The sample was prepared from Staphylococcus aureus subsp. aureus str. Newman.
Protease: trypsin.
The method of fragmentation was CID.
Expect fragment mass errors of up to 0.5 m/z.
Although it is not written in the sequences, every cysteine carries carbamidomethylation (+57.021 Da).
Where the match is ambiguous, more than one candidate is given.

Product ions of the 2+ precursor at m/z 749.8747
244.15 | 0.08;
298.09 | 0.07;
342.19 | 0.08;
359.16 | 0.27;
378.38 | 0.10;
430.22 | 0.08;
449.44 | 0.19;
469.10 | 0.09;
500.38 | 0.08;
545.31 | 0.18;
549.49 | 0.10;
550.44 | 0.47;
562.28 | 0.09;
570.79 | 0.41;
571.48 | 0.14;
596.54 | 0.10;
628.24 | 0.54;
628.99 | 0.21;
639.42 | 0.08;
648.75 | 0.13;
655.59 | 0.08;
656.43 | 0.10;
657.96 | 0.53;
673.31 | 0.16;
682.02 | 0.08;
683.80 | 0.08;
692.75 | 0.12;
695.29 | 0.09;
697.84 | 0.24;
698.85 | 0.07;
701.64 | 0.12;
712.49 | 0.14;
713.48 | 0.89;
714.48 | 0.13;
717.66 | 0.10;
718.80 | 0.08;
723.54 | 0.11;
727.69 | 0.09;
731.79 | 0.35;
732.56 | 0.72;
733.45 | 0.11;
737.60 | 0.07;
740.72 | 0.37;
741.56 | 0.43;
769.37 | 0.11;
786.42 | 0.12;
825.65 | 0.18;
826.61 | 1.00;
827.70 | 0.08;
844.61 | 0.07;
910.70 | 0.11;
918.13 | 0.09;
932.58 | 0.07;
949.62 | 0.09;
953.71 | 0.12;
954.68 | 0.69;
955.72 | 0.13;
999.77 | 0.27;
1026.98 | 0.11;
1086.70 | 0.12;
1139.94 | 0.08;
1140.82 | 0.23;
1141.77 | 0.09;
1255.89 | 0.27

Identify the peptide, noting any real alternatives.
NEDWQLYTAGK(+8.01)R(+10.01)
Reliability: 99%
Lower-ranked matches: none in contention

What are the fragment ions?
b2 (244.15), b3-NH3 (342.19), b3 (359.16), y3 (378.38), y4 (449.44), b4 (545.31), y5 (550.44), y9^2 (570.79), y10^2 (628.24), b11^2 (657.96), b5 (673.31), y6 (713.48), y6+i (714.48), precursor-H2O^2 (740.72), b6-NH3 (769.37), b6 (786.42), y7 (826.61), y7+i (827.70), b7-NH3 (932.58), b7 (949.62), y8 (954.68), y8+i (955.72), y9 (1140.82), y9+i (1141.77), y10 (1255.89)